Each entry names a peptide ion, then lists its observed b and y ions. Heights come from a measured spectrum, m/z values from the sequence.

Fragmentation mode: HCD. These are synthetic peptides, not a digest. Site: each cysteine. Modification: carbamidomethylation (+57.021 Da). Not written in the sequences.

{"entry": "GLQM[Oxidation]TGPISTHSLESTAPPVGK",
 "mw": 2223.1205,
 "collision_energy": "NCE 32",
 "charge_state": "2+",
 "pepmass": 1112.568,
 "mz_array": [204.134, 299.171, 400.255, 497.308, 568.345, 756.425, 810.933, 839.444, 889.968, 963.485, 1027.515, 1085.584, 1222.643, 1323.690, 1339.667, 1410.722, 1620.859, 1727.827],
 "intensity_array": [0.037, 0.040, 0.127, 1.000, 0.042, 0.077, 0.027, 0.027, 0.046, 0.038, 0.029, 0.045, 0.036, 0.040, 0.040, 0.080, 0.041, 0.136],
 "annotation": ["y2+", "b3+", "y4+", "y5+", "y6+", "y8+", "y16++", "y17++", "y18++", "y19++", "y20++", "y11+", "y12+", "y13+", "b13+", "y14+", "y16+", "b17+"]}

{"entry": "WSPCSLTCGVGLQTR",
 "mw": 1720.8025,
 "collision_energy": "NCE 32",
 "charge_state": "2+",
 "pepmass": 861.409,
 "mz_array": [175.119, 274.119, 276.167, 404.225, 496.253, 517.309, 574.331, 673.399, 676.326, 724.853, 730.421, 768.369, 890.451, 991.499, 1104.583, 1191.615, 1351.646, 1448.698],
 "intensity_array": [0.089, 0.063, 0.064, 0.114, 0.014, 0.040, 0.426, 0.064, 0.020, 1.000, 0.314, 0.054, 0.430, 0.707, 0.225, 0.517, 0.144, 0.209],
 "annotation": ["y1+", "b2+", "y2+", "y3+", "y9++", "y4+", "y5+", "y6+", "y12++", "y13++", "y7+", "y14++", "y8+", "y9+", "y10+", "y11+", "y12+", "y13+"]}

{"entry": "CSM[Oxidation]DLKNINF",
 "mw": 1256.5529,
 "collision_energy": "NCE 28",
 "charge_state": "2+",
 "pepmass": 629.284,
 "mz_array": [166.086, 248.070, 280.129, 376.159, 395.105, 433.181, 489.723, 510.132, 546.744, 623.216, 635.351, 748.435, 751.311, 863.462, 865.354, 978.438, 1010.498, 1092.481, 1097.530],
 "intensity_array": [0.685, 0.548, 1.000, 0.122, 0.190, 0.295, 0.241, 0.435, 0.253, 0.619, 0.427, 0.166, 0.278, 0.234, 0.599, 0.719, 0.232, 0.186, 0.074],
 "annotation": ["y1+", "b2+", "y2+", "b6++", "b3+", "b7++", "b8++", "b4+", "b9++", "b5+", "y5+", "y6+", "b6+", "y7+", "b7+", "b8+", "y8+", "b9+", "y9+"]}

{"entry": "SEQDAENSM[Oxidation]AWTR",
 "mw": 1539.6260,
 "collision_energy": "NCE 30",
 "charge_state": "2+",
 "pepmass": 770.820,
 "mz_array": [175.119, 217.082, 276.167, 345.140, 460.167, 462.246, 531.205, 533.283, 680.318, 767.350, 881.393, 1010.436, 1081.473, 1196.500, 1324.559],
 "intensity_array": [0.320, 0.628, 0.628, 0.332, 0.269, 0.396, 0.074, 0.425, 0.236, 0.657, 0.799, 1.000, 0.667, 0.737, 0.136],
 "annotation": ["y1+", "b2+", "y2+", "b3+", "b4+", "y3+", "b5+", "y4+", "y5+", "y6+", "y7+", "y8+", "y9+", "y10+", "y11+"]}

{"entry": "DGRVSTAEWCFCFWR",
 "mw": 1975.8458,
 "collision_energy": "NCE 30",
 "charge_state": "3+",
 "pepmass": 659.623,
 "mz_array": [175.119, 344.175, 361.198, 408.187, 408.696, 488.202, 501.736, 508.267, 581.242, 581.751, 616.305, 668.297, 687.342, 815.366, 816.385, 975.396, 1002.464, 1161.476, 1162.495],
 "intensity_array": [0.202, 0.025, 0.111, 0.029, 0.058, 0.083, 0.035, 0.177, 0.024, 0.063, 0.083, 0.386, 0.226, 0.700, 1.000, 0.457, 0.242, 0.159, 0.126],
 "annotation": ["y1+", "b7++", "y2+", "y5++", "b8++", "y6++", "b9++", "y3+", "y7++", "b10++", "b6+", "y4+", "b7+", "y5+", "b8+", "y6+", "b9+", "y7+", "b10+"]}

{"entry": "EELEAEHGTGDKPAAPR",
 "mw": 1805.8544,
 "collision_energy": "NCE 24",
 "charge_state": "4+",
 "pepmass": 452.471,
 "mz_array": [175.119, 256.153, 259.092, 320.200, 343.209, 369.528, 372.177, 406.225, 412.542, 414.246, 436.221, 456.749, 479.236, 485.259, 511.299, 516.930, 553.789, 559.945, 618.310, 653.829, 718.350],
 "intensity_array": [0.010, 0.296, 0.056, 0.041, 0.024, 0.114, 0.011, 0.015, 0.103, 0.057, 1.000, 0.010, 0.807, 0.122, 0.259, 0.614, 0.083, 0.035, 0.040, 0.103, 0.039],
 "annotation": ["y1+", "y5++", "b2+", "y6++", "y3+", "y11+++", "b3+", "y8++", "y12+++", "y4+", "y13+++", "y9++", "y14+++", "y10++", "y5+", "y15+++", "y11++", "y16+++", "y12++", "y13++", "y14++"]}

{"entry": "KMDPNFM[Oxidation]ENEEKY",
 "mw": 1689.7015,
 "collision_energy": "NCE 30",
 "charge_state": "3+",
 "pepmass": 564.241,
 "mz_array": [182.081, 260.143, 293.636, 310.176, 367.171, 375.170, 439.219, 440.688, 472.222, 479.695, 553.229, 568.261, 586.265, 626.752, 658.777, 682.304, 716.290, 733.334, 811.347, 880.369, 958.382],
 "intensity_array": [1.000, 0.095, 0.066, 0.688, 0.115, 0.565, 0.209, 0.081, 0.063, 0.109, 0.127, 0.196, 0.852, 0.110, 0.145, 0.313, 0.134, 0.618, 0.462, 0.102, 0.170],
 "annotation": ["y1+", "b2+", "b5++", "y2+", "b6++", "b3+", "y3+", "b7++", "b4+", "y7++", "y8++", "y4+", "b5+", "b10++", "y10++", "y5+", "y11++", "b6+", "y6+", "b7+", "y7+"]}

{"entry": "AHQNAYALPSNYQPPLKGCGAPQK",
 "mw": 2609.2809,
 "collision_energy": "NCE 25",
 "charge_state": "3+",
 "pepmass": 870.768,
 "mz_array": [147.113, 209.103, 337.162, 372.224, 451.205, 500.283, 522.242, 576.813, 640.843, 660.313, 665.812, 685.305, 717.335, 722.374, 756.342, 822.912, 845.430, 869.426, 871.438, 927.980, 947.484, 963.499, 1045.030, 1055.567, 1080.549, 1120.039, 1137.570, 1152.619, 1167.554, 1168.566, 1201.600, 1280.678, 1330.617, 1458.676],
 "intensity_array": [0.005, 0.051, 0.025, 0.022, 0.009, 0.004, 0.017, 0.042, 0.003, 0.003, 0.005, 0.015, 0.009, 0.008, 0.019, 0.003, 0.005, 0.050, 1.000, 0.012, 0.004, 0.012, 0.014, 0.011, 0.006, 0.003, 0.008, 0.051, 0.005, 0.004, 0.014, 0.004, 0.003, 0.009],
 "annotation": ["y1+", "b2+", "b3+", "y3+", "b4+", "y5+", "b5+", "y11++", "y12++", "y6+", "b12++", "b6+", "y7+", "y13++", "b7+", "y15++", "y8+", "b8+", "y16++", "y17++", "b17++", "y18++", "y19++", "y10+", "y20++", "b21++", "y21++", "y11+", "b11+", "b22++", "y22++", "y12+", "b12+", "b13+"]}